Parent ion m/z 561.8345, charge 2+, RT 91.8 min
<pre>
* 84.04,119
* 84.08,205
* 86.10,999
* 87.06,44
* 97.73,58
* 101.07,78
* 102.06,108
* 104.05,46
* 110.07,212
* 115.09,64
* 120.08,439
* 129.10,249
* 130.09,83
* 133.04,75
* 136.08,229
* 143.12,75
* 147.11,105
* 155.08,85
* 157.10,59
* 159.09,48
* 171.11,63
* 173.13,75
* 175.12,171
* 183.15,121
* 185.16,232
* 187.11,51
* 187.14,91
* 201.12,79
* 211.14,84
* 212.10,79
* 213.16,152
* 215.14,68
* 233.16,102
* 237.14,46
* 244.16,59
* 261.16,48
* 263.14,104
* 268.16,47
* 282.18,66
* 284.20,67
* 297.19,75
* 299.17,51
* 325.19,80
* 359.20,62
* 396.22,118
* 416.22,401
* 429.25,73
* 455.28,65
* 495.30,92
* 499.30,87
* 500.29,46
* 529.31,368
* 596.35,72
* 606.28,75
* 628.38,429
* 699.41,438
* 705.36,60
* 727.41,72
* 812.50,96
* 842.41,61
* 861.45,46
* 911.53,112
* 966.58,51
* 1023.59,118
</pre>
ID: VGGPLAVLGPSR
Confidence in the match: confident
Formula: C50H87N15O14 | Monoisotopic mass: 1121.6557 Da | Mass error: -1.1 ppm | Intensity explained: 57% | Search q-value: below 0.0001 | Protein: SH2B adapter protein 1 (Sh2b1, Q91ZM2) | Residues: 114-125 | Precursor neutral mass: 1121.654 Da | Residues the ladder does not order: P10-S11
Peaks accounted for: {"86.10": "imm L/I", "129.10": "a2", "143.12": "internal-AV-CO", "155.08": "internal-GP", "157.10": "b2", "171.11": "internal-AV", "175.12": "y1", "183.15": "internal-PL-CO", "185.16": "internal-VL-CO", "211.14": "internal-PL", "212.10": "internal-GGP", "213.16": "internal-VL", "268.16": "internal-GPL", "282.18": "internal-PLA", "284.20": "internal-LAV", "325.19": "internal-GGPL", "359.20": "y3", "416.22": "y4", "455.28": "y9++", "495.30": "b6", "529.31": "y5", "628.38": "y6", "699.41": "y7", "812.50": "y8", "966.58": "y10", "1023.59": "y11"}

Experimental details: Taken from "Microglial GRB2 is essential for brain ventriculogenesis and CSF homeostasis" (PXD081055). Sample from Mus musculus. Conditions of this sample: material: whole brain; genotype: microglia-specific Grb2 knockout (Cx3cr1-Cre Grb2 fl/fl); health: hydrocephalus. The protease used was trypsin. Spectra from Q Exactive Plus, fragmentation method HCD.